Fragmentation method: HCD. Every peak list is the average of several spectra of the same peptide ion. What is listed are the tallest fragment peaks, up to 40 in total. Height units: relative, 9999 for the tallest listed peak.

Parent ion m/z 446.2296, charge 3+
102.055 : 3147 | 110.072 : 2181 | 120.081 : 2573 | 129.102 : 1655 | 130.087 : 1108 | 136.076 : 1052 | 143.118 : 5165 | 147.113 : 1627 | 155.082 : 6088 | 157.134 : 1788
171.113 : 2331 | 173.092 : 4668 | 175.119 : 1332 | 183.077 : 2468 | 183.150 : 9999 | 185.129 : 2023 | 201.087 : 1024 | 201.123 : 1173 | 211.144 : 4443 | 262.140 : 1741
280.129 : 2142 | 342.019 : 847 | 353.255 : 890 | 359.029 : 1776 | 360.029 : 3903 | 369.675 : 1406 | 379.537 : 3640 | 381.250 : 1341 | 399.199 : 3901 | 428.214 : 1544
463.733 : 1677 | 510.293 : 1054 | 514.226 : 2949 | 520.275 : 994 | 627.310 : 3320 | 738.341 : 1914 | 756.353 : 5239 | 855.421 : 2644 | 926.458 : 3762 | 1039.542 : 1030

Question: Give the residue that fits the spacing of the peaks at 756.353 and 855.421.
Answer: Spacing 99.068 -> valine (V), residue mass 99.068.

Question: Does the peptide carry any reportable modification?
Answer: None to report.

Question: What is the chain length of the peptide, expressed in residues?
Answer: Length: 12 residues.

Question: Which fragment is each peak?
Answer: y1 +K at 147.113, y2 +D at 262.140, y3 +H at 399.199, y4 +D at 514.226, y5 +L at 627.310, y6 +E at 756.353, y7 +V at 855.421, y7 2+ at 428.214, y8 +A at 926.458, y8 2+ at 463.733, y9 +L at 1039.542, y9 2+ at 520.275, y10 3+ +P at 379.537, b2 +EA at 201.087, y1-H2O at 129.102, y1-NH3 at 130.087, y6-H2O at 738.341, y6-H2O 2+ at 369.675, b2-H2O at 183.077, b3-H2O at 280.129, a1 at 102.055, a2 at 173.092, internal AV-CO at 143.118, internal LA-CO at 157.134, internal AV at 171.113, internal PL-CO at 183.150, internal LA at 185.129, internal PL at 211.144, internal PLAV at 381.250, internal PLAVE at 510.293, Imm-H at 110.072

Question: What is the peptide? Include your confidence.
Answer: {"EAPLAVELDHDK": "99%"}